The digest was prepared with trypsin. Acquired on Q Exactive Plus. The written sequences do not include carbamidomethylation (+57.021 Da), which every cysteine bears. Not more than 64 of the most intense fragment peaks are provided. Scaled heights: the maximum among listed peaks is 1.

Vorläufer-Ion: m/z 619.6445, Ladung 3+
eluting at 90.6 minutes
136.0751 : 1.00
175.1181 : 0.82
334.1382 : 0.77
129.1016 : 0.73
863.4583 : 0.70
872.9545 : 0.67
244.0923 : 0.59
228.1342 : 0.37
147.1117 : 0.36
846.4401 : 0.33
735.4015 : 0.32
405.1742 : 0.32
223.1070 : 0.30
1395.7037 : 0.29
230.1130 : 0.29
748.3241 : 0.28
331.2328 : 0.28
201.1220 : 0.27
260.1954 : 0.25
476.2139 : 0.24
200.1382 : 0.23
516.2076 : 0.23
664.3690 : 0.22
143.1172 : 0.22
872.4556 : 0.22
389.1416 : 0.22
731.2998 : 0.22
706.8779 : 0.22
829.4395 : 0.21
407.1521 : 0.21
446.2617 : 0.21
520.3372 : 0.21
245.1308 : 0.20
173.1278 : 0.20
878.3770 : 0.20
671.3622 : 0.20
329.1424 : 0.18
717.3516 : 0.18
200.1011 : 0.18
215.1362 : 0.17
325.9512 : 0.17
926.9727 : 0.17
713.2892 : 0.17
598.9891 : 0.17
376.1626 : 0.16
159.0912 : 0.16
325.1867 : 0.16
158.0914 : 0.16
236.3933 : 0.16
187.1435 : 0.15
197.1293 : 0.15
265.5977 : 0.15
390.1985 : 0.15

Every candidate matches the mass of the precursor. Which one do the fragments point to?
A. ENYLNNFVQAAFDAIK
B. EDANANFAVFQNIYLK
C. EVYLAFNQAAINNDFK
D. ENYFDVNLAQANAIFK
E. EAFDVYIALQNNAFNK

Answer: A
Matched b and y ion counts: 10 for A, 2 for B, 1 for C, 3 for D and 1 for E.

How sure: very high
Ions assigned: 129.1016 y1-H2O, 136.0751 Imm-Y, 147.1117 y1, 244.0923 b2, 260.1954 y2, 331.2328 y3, 334.1382 internal AFD, 376.1626 internal NNF, 389.1416 b3-H2O, 405.1742 internal AAFD, 407.1521 b3, 446.2617 y4, 664.3690 y6, 731.2998 b6-NH3, 735.4015 y7, 748.3241 b6, 846.4401 y8-NH3, 863.4583 y8